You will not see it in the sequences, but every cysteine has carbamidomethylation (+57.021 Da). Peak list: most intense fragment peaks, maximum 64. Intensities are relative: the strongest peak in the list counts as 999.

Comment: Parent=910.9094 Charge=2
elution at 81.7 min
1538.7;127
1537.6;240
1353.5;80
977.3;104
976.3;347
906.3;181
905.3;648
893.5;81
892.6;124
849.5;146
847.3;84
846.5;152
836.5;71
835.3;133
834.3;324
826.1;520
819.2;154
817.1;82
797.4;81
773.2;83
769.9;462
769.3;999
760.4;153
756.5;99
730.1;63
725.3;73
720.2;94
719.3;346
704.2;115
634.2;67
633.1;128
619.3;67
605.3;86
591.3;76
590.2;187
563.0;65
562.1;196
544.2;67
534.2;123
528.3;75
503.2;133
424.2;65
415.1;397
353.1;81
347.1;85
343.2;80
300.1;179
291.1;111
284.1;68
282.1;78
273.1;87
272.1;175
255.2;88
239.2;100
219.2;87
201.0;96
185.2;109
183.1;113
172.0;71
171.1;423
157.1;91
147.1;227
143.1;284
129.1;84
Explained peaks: [(143.1, "a_2"), (157.1, "y_1-H2O"), (171.1, "b_2"), (255.2, "y_2-NH3"), (272.1, "y_2"), (284.1, "b_3"), (343.2, "y_3"), (503.2, "y_4"), (590.2, "y_5"), (591.3, "y_5 iso1"), (719.3, "y_6"), (720.2, "y_6 iso1"), (760.4, "y_14-H2O²⁺"), (769.3, "y_14²⁺"), (826.1, "y_15²⁺"), (834.3, "y_7"), (835.3, "y_7 iso1"), (905.3, "y_8"), (906.3, "y_8 iso1"), (976.3, "y_9"), (977.3, "y_9 iso1"), (1353.5, "y_12"), (1537.6, "y_14"), (1538.7, "y_14 iso1")]
Peptide matches:
1) AVLPSDDFAADESCAPR (secure, 99%)
PTMs: only the fixed ones | Chemical formula: C76H117N21O29S | Precursor error: -0.2 ppm | Explained intensity: 56% | Backbone bonds with an ion: 11 of 16 | Residues whose order the peaks leave open: A1-V2, P4-S5, D6-F8, P16-R17

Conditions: Organism(s): Mus musculus. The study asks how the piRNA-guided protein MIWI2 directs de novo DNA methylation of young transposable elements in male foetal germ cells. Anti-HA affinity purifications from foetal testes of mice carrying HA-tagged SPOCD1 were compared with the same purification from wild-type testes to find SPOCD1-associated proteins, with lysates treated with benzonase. Enzyme: trypsin. The measurements used Orbitrap Fusion Lumos as the mass spectrometer and HCD for fragmentation. MS2 resolution: low (0.5 m/z tolerance).